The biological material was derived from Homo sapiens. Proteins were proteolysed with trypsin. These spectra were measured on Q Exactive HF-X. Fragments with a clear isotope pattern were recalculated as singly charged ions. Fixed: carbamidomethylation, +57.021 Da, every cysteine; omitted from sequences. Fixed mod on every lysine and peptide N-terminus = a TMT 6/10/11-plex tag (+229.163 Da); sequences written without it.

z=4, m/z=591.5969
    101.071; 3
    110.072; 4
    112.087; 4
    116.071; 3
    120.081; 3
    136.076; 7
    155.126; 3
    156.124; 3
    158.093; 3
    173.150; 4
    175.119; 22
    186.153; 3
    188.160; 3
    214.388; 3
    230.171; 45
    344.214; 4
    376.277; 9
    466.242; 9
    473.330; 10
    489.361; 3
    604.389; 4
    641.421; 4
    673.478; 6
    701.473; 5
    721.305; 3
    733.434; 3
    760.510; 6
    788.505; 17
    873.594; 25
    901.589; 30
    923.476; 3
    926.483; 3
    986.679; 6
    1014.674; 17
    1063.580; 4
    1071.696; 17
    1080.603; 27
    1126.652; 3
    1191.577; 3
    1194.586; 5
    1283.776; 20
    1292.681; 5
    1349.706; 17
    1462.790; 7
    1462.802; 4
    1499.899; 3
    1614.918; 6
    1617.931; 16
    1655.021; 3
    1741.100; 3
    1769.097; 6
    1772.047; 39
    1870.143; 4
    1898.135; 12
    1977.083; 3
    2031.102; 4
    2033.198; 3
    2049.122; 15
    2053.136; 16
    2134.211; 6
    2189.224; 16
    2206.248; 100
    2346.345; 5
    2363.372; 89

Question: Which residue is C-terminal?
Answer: Arginine (R)

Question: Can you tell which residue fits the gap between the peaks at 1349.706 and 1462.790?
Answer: For a gap of 113.084, the match is leucine or isoleucine (L/I), with residue mass 113.084.

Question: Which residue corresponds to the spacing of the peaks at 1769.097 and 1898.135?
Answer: That is a gap of 129.038, so it matches glutamate (E) (residue mass 129.043).

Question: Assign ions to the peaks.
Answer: 101.071 imm. Q, 112.087 imm. R-NH3, 136.076 imm. Y, 158.093 y1-NH3, 175.119 y1, 230.171 whole tag, 344.214 b1, 466.242 y3, 673.478 a2, 701.473 b2, 760.510 a3, 788.505 b3, 873.594 a4, 901.589 b4, 986.679 a5, 1014.674 b5, 1063.580 y6-NH3, 1071.696 b6, 1080.603 y6, 1283.776 b8, 1292.681 y8, 1349.706 y9, 1462.790 y10, 1741.100 a10, 1769.097 b10, 1870.143 a11, 1898.135 b11, 2363.372 parent

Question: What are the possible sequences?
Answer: NKSLIGPDQKEYQR
Confidence in the match: 99%
Also possible: none close

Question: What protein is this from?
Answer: Dedicator of cytokinesis protein 7 (DOCK7, Q96N67), residues 2079 to 2092.

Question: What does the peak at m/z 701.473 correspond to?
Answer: The peak at m/z 701.473 comes from b2, that is, the first 2 residues (NK), charge 1+.

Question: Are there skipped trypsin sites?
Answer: Missed sites: 2, after K2 and K10.